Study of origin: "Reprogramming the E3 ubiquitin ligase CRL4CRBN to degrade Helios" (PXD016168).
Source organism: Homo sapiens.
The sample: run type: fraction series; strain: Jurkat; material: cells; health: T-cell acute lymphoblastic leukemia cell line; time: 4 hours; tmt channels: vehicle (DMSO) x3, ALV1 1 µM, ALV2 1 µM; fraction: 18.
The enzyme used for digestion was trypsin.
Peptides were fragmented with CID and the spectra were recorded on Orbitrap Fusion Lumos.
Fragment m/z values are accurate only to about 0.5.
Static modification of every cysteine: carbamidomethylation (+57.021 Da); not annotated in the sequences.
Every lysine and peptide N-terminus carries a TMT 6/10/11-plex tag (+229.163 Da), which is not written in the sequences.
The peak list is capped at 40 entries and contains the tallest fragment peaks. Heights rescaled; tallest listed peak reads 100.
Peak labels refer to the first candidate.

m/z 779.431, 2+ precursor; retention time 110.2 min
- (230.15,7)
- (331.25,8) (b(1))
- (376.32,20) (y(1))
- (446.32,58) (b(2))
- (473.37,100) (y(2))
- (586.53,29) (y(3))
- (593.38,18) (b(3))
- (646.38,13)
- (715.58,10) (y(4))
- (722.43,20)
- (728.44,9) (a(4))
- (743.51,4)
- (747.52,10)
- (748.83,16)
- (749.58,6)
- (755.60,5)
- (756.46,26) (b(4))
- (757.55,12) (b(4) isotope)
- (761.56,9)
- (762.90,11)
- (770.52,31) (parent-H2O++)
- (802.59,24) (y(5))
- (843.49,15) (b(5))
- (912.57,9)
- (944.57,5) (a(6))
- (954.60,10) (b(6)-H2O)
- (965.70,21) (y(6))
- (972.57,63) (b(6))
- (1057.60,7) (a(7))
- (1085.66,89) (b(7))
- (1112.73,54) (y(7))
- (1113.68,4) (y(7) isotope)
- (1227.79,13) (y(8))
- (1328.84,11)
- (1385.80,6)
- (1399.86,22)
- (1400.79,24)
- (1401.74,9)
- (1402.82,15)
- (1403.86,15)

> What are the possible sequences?
TDFYSELPK
Posterior probability: 99%
Other contenders: none found

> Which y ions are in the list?
y1, y2, y3, y4, y5, y6, y7 and y8.

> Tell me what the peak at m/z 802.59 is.
The ion at m/z 802.59 is y(5), corresponding to the last 5 residues (SELPK), charge 1+.

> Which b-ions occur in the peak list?
b1, b2, b3, b4, b5, b6 and b7.

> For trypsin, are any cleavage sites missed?
Missed cleavages: none.